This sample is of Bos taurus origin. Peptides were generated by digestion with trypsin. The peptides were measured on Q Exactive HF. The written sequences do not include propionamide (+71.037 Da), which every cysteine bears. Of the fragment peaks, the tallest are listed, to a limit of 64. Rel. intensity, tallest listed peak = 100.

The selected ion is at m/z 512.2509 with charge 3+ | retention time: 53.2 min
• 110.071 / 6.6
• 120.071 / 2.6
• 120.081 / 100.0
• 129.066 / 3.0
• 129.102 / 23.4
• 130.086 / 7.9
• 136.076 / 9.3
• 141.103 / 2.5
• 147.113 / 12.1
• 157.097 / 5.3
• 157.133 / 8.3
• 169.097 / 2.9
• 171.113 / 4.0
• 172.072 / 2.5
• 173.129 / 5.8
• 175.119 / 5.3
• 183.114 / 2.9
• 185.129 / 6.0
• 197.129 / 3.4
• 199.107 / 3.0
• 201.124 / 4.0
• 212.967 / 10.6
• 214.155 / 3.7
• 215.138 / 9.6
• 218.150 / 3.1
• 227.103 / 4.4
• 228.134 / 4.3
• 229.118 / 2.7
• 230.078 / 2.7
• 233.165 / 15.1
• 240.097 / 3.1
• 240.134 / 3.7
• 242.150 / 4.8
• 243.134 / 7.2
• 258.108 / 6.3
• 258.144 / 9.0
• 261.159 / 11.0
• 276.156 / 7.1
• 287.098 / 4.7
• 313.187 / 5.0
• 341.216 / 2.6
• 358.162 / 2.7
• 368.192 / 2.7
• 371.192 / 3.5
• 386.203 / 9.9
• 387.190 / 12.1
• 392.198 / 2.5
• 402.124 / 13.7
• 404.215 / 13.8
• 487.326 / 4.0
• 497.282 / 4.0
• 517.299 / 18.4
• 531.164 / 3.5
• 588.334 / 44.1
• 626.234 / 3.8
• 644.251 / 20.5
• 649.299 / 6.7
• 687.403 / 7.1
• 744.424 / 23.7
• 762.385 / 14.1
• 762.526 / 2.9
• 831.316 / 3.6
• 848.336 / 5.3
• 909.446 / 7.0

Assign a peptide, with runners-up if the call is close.
IEDGNDFGVAIQEK, 99%

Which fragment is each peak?
y1 (147.113), y2 (276.156), y3 (404.215), y4 (517.299), y5 (588.334), y6 (687.403), y7 (744.424), b2 (243.134), b3 (358.162), b6 (644.251), b8 (848.336), y1-H2O (129.102), y1-NH3 (130.086), y2-H2O (258.144), y3-H2O (386.203), y3-NH3 (387.190), b6-H2O (626.234), b8-NH3 (831.316), a2 (215.138), int. GV (157.097), int. AI-CO (157.133), int. VA (171.113), int. GN (172.072), int. AI (185.129), int. IQ-CO (214.155), int. GVA (228.134), int. ND (230.078), int. QE-H2O (240.097), int. IQ (242.150), int. QE (258.108), int. DGN (287.098), int. AIQ (313.187), int. GVAI (341.216), int. IQE (371.192), int. DGND (402.124), Imm-F (120.081)

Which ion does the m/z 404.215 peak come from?
The ion observed at m/z 404.215 is y3. It represents the last 3 residues (QEK), charge 1+.

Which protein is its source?
Proteasome activator complex subunit 2 (PSME2, Q5E9G3), residues 132 to 145.

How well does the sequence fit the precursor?
The expected m/z is 512.2510, making the error -0.2 ppm.

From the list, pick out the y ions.
y1, y2, y3, y4, y5, y6 and y7.